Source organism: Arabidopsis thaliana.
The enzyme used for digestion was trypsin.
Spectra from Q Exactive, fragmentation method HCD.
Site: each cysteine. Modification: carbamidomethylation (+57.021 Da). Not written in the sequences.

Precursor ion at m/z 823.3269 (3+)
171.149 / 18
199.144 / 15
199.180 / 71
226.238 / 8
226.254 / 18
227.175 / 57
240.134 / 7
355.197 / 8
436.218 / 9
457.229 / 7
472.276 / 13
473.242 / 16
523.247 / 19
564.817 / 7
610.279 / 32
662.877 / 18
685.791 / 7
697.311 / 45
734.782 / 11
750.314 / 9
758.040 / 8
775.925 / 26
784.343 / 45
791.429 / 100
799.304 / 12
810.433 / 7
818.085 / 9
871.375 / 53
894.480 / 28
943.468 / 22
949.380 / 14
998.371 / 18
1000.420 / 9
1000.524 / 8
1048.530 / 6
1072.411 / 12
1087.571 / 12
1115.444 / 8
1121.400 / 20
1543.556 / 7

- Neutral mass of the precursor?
  That works out to 2466.959 Da: (m/z − 1.00728) × 3.

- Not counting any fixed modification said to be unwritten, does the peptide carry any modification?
  Yes, it carries phosphorylation on S8.

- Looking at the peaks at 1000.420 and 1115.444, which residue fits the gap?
  Gap: 115.024 | Match: aspartate (D) | Residue mass: 115.027

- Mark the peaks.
  436.218: y4+ | 523.247: y5+ | 610.279: y6+ | 697.311: y7+ | 784.343: y8+ | 871.375: y9+ | 1000.420: y10+ | 1115.444: y11+ | 998.371: y18++ | 1121.400: y20++ | 227.175: b2+ | 473.242: b4+ | 734.782: b12++ | 799.304: b13++ | 1543.556: y15-H3PO4+ | 949.380: y18-H3PO4++ | 1072.411: y20-H3PO4++ | 685.791: b12-H3PO4++ | 750.314: b13-H3PO4++ | 199.180: a2+ | 355.197: int(PEK)

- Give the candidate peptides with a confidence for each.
  1. IIMDPEKS(ph)EDDDESSSSSSSSR (0.99)